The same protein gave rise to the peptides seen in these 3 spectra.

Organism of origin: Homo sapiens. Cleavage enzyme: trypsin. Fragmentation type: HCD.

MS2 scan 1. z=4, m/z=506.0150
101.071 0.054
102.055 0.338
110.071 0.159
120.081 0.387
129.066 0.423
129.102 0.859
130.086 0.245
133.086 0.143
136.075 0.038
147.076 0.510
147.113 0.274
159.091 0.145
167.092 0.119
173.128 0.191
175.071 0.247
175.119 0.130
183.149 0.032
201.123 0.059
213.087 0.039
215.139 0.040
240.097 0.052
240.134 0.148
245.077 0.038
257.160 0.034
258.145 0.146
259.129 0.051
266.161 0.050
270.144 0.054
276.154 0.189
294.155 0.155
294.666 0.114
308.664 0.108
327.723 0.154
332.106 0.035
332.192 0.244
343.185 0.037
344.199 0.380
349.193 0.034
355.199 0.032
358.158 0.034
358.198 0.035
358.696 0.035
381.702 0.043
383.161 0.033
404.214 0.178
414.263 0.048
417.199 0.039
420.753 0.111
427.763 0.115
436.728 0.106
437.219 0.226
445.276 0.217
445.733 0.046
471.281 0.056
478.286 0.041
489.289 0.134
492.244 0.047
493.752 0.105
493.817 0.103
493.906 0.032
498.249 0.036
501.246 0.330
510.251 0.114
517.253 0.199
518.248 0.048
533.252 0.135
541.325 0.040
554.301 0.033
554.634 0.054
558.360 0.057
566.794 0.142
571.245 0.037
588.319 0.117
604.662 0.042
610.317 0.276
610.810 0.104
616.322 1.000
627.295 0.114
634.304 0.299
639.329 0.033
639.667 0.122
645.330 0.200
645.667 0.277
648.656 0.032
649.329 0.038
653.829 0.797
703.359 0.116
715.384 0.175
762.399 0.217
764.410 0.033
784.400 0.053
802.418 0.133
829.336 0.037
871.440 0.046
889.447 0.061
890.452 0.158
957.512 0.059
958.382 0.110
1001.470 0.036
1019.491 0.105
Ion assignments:
mz,ion
101.071,immonium Q
102.055,immonium E
129.066,int. GA
129.102,y1-H2O
130.086,y1-NH3
147.076,a2
147.113,y1
159.091,immonium W
173.128,int. SI-CO
175.071,b2
201.123,int. SI
257.160,int. QK
258.145,y2-H2O
259.129,b4²⁺
276.154,y2
308.664,b5²⁺
343.185,int. WR
349.193,b6-H2O²⁺
358.198,b6²⁺
381.702,y7²⁺
404.214,y4
417.199,int. SSIE
436.728,y8-H2O²⁺
437.219,y8-NH3²⁺
445.733,y8²⁺
501.246,y9-H2O²⁺
510.251,y9²⁺
517.253,b4
533.252,y5
541.325,int. WRVV
554.301,y15³⁺
554.634,y15³⁺ M+1
566.794,y10²⁺
610.317,y11²⁺
616.322,b5
634.304,y6
645.330,y17³⁺
645.667,y17³⁺ M+1
653.829,y12²⁺
703.359,y13²⁺
715.384,b6
762.399,y7
784.400,b7-H2O
802.418,b7
871.440,b8-H2O
889.447,b8
890.452,y8
1019.491,y9
Ranking:
- SSWRVVSSIEQKTEGAEK (0.99)

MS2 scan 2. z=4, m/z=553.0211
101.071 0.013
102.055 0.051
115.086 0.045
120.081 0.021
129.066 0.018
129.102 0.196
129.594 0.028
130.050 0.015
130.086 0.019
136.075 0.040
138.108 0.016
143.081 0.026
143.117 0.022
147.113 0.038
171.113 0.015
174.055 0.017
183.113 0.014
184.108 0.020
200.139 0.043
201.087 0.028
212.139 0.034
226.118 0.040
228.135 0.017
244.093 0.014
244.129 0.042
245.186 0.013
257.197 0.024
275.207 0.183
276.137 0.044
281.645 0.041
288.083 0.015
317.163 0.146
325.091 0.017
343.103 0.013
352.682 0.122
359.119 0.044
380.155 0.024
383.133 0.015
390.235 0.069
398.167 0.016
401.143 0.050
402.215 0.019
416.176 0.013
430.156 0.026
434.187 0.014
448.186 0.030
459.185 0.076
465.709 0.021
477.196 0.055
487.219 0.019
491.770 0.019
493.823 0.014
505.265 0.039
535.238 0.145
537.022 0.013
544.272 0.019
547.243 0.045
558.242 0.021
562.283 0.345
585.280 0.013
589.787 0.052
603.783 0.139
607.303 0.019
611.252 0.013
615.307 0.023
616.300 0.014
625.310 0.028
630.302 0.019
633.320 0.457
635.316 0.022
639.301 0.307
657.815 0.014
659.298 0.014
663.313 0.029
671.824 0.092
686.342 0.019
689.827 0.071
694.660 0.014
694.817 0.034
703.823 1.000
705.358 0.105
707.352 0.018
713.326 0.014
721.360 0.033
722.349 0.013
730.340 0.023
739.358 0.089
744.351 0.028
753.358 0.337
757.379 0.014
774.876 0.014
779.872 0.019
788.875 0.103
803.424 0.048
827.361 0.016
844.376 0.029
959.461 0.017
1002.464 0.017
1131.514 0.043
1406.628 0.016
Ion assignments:
mz,ion
101.071,int. AG-CO
102.055,immonium E
115.086,int. AA-CO
129.066,int. AG
129.102,y1-H2O
129.594,y2-NH3²⁺
130.086,y1-NH3
136.075,immonium Y
138.108,y2²⁺
143.081,int. AA
143.117,int. VA-CO
147.113,y1
171.113,int. VA
201.087,int. AE
212.139,b2-CH4SO
244.093,int. AGD
244.129,y4-H2O²⁺
257.197,y2-H2O
275.207,y2
276.137,b2
281.645,y5²⁺
288.083,int. GDD
317.163,y6²⁺
352.682,y7²⁺
359.119,int. AGDD
390.235,y3
402.215,y8²⁺
416.176,int. GDDK
448.186,b4
465.709,b7²⁺
505.265,y4
537.022,prec-CH4SO⁴⁺
544.272,y5-H2O
547.243,b8²⁺
562.283,y5
603.783,b9²⁺
611.252,b5
615.307,y6-H2O
630.302,b10-H2O²⁺
633.320,y6
639.301,b10²⁺
686.342,y7-H2O
694.817,b11-H2O²⁺
703.823,b11²⁺
744.351,b12-H2O²⁺
753.358,b12²⁺
779.872,b13-H2O²⁺
788.875,b13²⁺
803.424,y8
1406.628,b11
Ranking:
- M(+15.99)KGDYYRYLAEVAAGDDKK (0.99)

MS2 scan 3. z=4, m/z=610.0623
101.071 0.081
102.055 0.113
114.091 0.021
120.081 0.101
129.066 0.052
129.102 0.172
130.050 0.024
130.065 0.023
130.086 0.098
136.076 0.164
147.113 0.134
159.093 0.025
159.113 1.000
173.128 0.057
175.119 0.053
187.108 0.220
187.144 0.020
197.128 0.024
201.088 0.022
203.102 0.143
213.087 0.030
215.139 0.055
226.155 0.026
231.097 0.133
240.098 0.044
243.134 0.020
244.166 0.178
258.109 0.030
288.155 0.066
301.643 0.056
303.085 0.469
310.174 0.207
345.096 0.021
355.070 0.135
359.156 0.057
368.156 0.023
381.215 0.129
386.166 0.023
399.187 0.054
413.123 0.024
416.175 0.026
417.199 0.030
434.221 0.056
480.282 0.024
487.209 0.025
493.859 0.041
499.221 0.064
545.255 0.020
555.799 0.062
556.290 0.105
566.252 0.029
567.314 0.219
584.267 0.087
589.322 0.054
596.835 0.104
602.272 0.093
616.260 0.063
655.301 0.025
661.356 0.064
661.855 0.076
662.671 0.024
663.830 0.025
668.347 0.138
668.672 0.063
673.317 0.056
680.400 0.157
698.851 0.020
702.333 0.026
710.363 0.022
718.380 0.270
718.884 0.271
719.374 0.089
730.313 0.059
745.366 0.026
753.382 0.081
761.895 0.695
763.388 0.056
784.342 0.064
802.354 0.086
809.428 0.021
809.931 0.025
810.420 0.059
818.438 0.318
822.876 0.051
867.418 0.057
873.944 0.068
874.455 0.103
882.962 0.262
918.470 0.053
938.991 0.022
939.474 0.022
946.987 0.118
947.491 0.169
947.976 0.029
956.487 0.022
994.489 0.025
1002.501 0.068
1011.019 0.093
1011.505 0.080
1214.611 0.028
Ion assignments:
mz,ion
101.071,immonium Q
102.055,immonium E
129.066,int. GA
129.102,y1-H2O
130.086,y1-NH3
136.076,immonium Y
147.113,y1
159.113,a2
187.108,b2
201.088,int. AE
203.102,int. TE-CO
213.087,int. TE-H2O
215.139,int. EL-CO
231.097,int. TE
240.098,int. EQ-H2O
243.134,int. EL
258.109,int. EQ
288.155,b3
310.174,y2
359.156,int. TEQ
381.215,y3
386.166,int. EQGA
399.187,b4-H2O
416.175,int. TEQG
417.199,b4
480.282,y4
545.255,b5
567.314,y5
584.267,b6-H2O
596.835,y10²⁺
602.272,b6
655.301,b7-H2O
661.356,y11²⁺
661.855,y11²⁺ M+1
673.317,b7
680.400,y6
718.380,y12²⁺
718.884,y12²⁺ M+1
753.382,y13-NH3²⁺
761.895,y13²⁺
784.342,b8-H2O
802.354,b8
809.428,y14-H2O²⁺
809.931,y14-NH3²⁺
818.438,y14²⁺
822.876,b15²⁺
873.944,y15-H2O²⁺
874.455,y15-NH3²⁺
882.962,y15²⁺
918.470,y16²⁺
946.987,y17²⁺
947.491,y17²⁺ M+1
1002.501,y18-NH3²⁺
1011.019,y18²⁺
Ranking:
- SVTEQGAELSNEERNLLSVAYK (0.99)

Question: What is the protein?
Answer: 14-3-3 protein zeta/delta (YWHAZ, P63104).

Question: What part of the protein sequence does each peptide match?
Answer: SVTEQGAELSNEERNLLSVAYK (28-49), SSWRVVSSIEQKTEGAEK (57-74), MKGDYYRYLAEVAAGDDKK (121-139).

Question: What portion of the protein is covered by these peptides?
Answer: 59 of 245 amino acid residues (24%).